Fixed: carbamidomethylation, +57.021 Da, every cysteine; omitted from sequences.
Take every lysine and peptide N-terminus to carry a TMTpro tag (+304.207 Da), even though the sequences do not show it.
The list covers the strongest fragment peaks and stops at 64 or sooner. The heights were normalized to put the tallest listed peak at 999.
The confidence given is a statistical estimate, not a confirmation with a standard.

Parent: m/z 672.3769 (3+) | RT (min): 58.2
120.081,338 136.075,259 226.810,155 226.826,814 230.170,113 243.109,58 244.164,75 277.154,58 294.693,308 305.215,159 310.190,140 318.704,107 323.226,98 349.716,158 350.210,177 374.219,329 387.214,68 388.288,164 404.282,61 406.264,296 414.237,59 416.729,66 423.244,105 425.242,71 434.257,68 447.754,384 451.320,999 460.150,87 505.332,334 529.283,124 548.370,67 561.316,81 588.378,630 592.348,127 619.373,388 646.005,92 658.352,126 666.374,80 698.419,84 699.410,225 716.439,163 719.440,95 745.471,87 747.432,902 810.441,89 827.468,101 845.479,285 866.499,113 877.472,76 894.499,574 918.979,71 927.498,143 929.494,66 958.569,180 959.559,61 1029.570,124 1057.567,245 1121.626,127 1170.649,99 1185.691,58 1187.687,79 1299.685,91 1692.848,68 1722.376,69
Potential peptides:
  TVNQFYLEQHK 99%
Modified residues: only the fixed ones
Formula: C80[13C]14H145N19[15N]4O25
Theoretical neutral mass: 2014.1133 Da
Mass error: -2.2 ppm
Neutral mass: 2014.109 Da
Residues the ladder does not order: none
Fragment assignments:
120.081,Imm-F
136.075,Imm-Y
243.109,NQ internal
277.154,YL internal
294.693,y2++
305.215,whole tag
350.210,y3-NH3++
406.264,b1+
414.237,y4-H2O++
423.244,y4++
451.320,y1+
505.332,b2+
561.316,y6++
588.378,y2+
619.373,b3+
666.374,precursor-H2O+++
699.410,y3-NH3+
716.439,y3+
719.440,a4+
747.432,b4+
827.468,y4-H2O+
845.479,y4+
877.472,b5-NH3+
894.499,b5+
958.569,y5+
1029.570,a6+
1057.567,b6+
1121.626,y6+
1170.649,b7+
1299.685,b8+

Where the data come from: Enzyme used for proteolysis: trypsin. Run on Orbitrap Fusion Lumos.